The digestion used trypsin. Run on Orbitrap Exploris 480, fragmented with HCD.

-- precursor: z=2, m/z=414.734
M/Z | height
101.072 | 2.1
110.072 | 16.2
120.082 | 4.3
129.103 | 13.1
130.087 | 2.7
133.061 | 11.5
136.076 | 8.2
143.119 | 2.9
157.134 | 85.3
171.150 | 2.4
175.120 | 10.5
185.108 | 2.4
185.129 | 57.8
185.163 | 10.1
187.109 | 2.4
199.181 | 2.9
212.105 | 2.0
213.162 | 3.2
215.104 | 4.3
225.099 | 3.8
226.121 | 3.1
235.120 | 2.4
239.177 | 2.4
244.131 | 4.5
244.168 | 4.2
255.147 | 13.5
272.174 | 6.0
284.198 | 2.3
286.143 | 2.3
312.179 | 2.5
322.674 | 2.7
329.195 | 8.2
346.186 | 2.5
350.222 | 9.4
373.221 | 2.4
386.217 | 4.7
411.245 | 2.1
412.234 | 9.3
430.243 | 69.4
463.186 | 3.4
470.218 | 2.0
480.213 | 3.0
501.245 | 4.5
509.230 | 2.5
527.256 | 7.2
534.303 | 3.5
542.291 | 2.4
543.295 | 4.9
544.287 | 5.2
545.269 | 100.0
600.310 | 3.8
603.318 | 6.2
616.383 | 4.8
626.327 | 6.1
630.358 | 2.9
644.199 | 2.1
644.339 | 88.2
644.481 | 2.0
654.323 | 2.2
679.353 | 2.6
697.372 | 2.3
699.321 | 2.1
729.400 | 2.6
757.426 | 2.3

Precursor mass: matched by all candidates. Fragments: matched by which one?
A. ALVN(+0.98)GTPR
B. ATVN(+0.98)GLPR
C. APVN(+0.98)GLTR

Answer: A, ALVN(+0.98)GTPR. Matches (b and y ions) = 10 for A, 3 for B and 2 for C.

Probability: 99%
Interpreted peaks: {"157.134": "a2", "175.120": "y1", "185.129": "b2", "187.109": "internal-VN(+0.98)-CO", "213.162": "internal-LV", "215.104": "internal-VN(+0.98)", "255.147": "y2-NH3", "272.174": "y2", "284.198": "b3", "322.674": "y6++", "373.221": "y3", "412.234": "y4-H2O", "430.243": "y4", "527.256": "y5-H2O", "545.269": "y5", "626.327": "y6-H2O", "644.339": "y6", "757.426": "y7"}